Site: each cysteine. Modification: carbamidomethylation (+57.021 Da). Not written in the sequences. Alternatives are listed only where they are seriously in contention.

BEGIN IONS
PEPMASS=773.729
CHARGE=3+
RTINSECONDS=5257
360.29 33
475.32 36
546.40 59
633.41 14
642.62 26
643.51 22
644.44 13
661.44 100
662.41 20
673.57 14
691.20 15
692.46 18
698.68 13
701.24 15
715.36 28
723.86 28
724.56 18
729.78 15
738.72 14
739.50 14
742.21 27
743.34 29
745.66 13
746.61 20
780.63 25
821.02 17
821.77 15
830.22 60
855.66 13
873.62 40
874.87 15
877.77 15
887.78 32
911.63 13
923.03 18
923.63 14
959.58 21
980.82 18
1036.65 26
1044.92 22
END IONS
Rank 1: QLHELAPSIFFYLVDADQGR (0.90)
Calculated mass: 2318.1695 Da
Bond coverage: 9 of 19
Order not shown by the fragments: Q1-A6, P7-F11, G19-R20
Peak identities:
| m/z | ion |
|---|---|
| 661.44 | y6 |
| 830.22 | b14++ |
| 546.40 | y5 |
| 873.62 | y8 |
| 475.32 | y4 |
| 360.29 | y3 |
| 887.78 | b15++ |
| 723.86 | b12++ |
| 1036.65 | y9 |
| 642.62 | b11++ |
| 780.63 | b13++ |
| 1044.92 | b18++ |
| 662.41 | y6 13C |
| 692.46 | b6 |
| 923.03 | b16++ |
| 980.82 | b17++ |
| 821.02 | b14-H2O++ |
| 633.41 | b11-H2O++ |

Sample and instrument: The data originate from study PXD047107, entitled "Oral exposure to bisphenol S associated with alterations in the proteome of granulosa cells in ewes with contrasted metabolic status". Sample origin: Ovis aries. Sample details: strain: Ile-de-France; material: granulosa cells from preovulatory follicles; fraction: gel band 1. Protein digestion was performed with trypsin. Data acquired on LTQ Orbitrap Velos. The fragment scans are low resolution (about ±0.5 m/z).